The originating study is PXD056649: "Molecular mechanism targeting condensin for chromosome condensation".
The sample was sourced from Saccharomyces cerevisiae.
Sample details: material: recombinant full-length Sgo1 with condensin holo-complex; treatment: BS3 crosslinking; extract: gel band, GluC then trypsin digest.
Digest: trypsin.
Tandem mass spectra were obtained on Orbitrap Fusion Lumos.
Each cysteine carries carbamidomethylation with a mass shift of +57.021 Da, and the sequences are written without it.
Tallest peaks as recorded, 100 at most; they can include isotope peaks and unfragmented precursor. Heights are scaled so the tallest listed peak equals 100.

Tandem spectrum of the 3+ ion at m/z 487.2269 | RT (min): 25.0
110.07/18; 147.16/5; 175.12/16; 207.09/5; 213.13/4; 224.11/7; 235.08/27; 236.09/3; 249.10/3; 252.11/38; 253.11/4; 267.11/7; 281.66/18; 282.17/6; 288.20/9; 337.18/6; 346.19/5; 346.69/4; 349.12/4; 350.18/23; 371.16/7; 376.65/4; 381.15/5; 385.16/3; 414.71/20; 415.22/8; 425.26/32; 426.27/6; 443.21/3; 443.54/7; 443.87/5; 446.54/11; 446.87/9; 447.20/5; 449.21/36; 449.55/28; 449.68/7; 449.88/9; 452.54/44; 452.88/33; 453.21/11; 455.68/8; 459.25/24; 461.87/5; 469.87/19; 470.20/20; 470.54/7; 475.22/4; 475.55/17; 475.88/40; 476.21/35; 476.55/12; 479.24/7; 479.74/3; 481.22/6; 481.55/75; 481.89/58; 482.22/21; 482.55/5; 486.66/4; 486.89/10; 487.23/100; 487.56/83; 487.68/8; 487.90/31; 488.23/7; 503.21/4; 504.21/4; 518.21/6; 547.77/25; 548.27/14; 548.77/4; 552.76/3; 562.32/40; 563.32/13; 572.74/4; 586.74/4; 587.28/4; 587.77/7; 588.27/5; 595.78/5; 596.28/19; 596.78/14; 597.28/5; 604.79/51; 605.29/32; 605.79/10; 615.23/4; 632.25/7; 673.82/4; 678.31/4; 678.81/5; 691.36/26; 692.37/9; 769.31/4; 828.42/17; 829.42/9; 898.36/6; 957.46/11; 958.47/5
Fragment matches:
imm(H) 110.07
y1 175.12
y3(2+) 213.13
a2 224.11
b2-NH3 235.08
b2-NH3 M+1 236.09
int. HE-H2O 249.10
b2 252.11
b2 M+1 253.11
int. HE 267.11
y4(2+) 281.66
y4(2+) M+1 282.17
y2 288.20
y5-H2O(2+) 337.18
y5(2+) 346.19
y5(2+) M+1 346.69
b3-NH3 349.12
b6-NH3(2+) 376.65
int. NHE 381.15
b6(2+) 385.16
y6(2+) 414.71
y6(2+) M+1 415.22
y3 425.26
y3 M+1 426.27
y10(3+) 449.21
y10(3+) M+1 449.55
b7(2+) 449.68
y10(3+) M+2 449.88
a4 475.22
y7(2+) 479.24
y7(2+) M+1 479.74
parent-H2O(3+) 481.22
parent-NH3(3+) 481.55
parent-NH3(3+) M+1 481.89
parent-NH3(3+) M+2 482.22
parent-NH3(3+) M+3 482.55
parent(3+) 487.23
parent(3+) M+1 487.56
parent(3+) M+2 487.90
parent(3+) M+3 488.23
b4 503.21
b8(2+) 518.21
y8(2+) 547.77
y8(2+) M+1 548.27
y8(2+) M+2 548.77
y4 562.32
y4 M+1 563.32
b9(2+) 586.74
y9-H2O(2+) 595.78
y9-NH3(2+) 596.28
y9-NH3(2+) M+1 596.78
y9-NH3(2+) M+2 597.28
y9(2+) 604.79
y9(2+) M+1 605.29
y9(2+) M+2 605.79
b5-NH3 615.23
b5 632.25
y5 691.36
y5 M+1 692.37
b6 769.31
y6 828.42
y6 M+1 829.42
b7 898.36
y7 957.46
y7 M+1 958.47
Assignment: NHNHEHEHHIR (prob. 99%)
Modified residues: none
Calculated mass: 1458.6613 Da
Error: -1.7 ppm
Intensity explained: 72%
Bonds covered: 10 of 10
Taxon: Saccharomyces cerevisiae